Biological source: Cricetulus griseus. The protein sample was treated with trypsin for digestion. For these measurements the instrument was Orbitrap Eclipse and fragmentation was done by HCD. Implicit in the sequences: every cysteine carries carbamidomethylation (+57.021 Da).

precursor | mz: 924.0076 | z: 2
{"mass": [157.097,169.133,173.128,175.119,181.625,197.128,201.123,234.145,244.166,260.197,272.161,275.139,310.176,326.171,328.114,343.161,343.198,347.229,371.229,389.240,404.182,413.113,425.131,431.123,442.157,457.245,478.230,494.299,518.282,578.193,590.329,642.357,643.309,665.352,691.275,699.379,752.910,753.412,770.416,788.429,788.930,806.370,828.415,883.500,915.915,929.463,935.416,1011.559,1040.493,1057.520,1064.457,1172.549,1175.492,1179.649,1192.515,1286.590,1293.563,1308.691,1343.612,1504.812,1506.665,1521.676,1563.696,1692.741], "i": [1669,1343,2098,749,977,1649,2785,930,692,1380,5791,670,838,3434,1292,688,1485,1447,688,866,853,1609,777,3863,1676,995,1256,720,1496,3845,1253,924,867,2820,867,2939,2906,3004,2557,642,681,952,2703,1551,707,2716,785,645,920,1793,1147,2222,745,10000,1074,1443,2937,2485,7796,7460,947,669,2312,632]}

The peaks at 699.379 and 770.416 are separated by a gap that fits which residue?
The distance between the peaks is 71.037, which fits the residue mass of alanine (A), 71.037.

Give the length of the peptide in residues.
The peptide has 18 residues.

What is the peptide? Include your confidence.
TVAAPVEPAQLAGPELQR (confidence 0.99)

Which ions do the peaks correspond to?
y11+ at 1179.649 | y14+ at 1504.812 | b3+ at 272.161 | int PVE at 326.171 | y14++ iso1 at 753.412 | y6+ at 699.379 | y14++ at 752.910 | b2+ at 201.123 | y7+ at 770.416 | y12+ at 1308.691 | a2+ at 173.128 | y8+ at 883.500 | b4+ at 343.198 | y11++ at 590.329 | y5+ at 642.357 | y1+ at 175.119 | a3+ at 244.166 | y15++ iso1 at 788.930 | y9+ at 1011.559 | y15++ at 788.429
Probable second peptide in the scan: GVEGYGNDQTYFEEIK (2+, m/z 924.92): b2+ at 157.097 | y2+ at 260.197 | b4+ at 343.161 | y3+ at 389.240 | y4+ at 518.282 | y5+ at 665.352 | y6+ at 828.415 | y7+ at 929.463 | y8+ at 1057.520 | y9+ at 1172.549 | y10+ at 1286.590 | y11+ at 1343.612 | y13+ at 1563.696 | y14+ at 1692.741